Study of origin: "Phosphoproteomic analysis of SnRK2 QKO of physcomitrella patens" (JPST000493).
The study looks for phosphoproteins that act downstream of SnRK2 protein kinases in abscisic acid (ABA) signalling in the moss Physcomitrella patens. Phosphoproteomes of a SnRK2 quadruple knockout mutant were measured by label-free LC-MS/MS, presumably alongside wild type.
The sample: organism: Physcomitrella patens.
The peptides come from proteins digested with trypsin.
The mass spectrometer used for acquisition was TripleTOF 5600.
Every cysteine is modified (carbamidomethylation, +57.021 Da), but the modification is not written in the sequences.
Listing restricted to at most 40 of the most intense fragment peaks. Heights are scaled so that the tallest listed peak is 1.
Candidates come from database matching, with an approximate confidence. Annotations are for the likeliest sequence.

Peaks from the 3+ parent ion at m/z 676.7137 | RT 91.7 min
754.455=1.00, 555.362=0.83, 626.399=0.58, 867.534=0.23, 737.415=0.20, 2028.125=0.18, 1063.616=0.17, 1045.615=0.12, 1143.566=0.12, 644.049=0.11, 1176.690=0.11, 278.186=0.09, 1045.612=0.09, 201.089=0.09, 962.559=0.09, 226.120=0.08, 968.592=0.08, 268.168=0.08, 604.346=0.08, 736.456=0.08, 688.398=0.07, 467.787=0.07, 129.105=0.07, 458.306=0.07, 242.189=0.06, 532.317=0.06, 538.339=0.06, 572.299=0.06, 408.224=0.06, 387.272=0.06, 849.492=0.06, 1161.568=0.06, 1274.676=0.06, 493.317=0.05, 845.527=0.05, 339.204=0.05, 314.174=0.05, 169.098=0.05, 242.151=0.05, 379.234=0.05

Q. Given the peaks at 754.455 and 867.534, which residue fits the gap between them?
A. Difference 113.079, in line with leucine or isoleucine (L/I) (residue mass 113.084).

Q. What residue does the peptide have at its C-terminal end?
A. Arginine, written R.

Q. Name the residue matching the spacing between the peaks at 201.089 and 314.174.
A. Spacing 113.085 -> leucine or isoleucine (L/I), residue mass 113.084.

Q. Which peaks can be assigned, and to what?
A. int AP = 169.098, b2 = 201.089, int PQ = 226.120, int QL = 242.151, int PAV = 268.168, y5++ = 278.186, b3 = 314.174, int PQL = 339.204, y3 = 387.272, y4 = 458.306, b10-H3PO4++ = 532.317, y5-NH3 = 538.339, y5 = 555.362, b10-H2O++ = 572.299, y6 = 626.399, precursor-H3PO4+++ = 644.049, b13-H3PO4++ = 688.398, y7 = 754.455, b8-H3PO4 = 849.492, y8 = 867.534, b9-H3PO4 = 962.559, y9 = 968.592, b10-H3PO4 = 1063.616, b10-H2O = 1143.566, b11-H3PO4 = 1176.690, b11 = 1274.676, precursor = 2028.125

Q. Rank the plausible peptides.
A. AELKPQLS[Phospho]LTIQAPAVIR
Estimated probability: 99%

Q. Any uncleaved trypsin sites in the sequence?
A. Missed cleavages: none.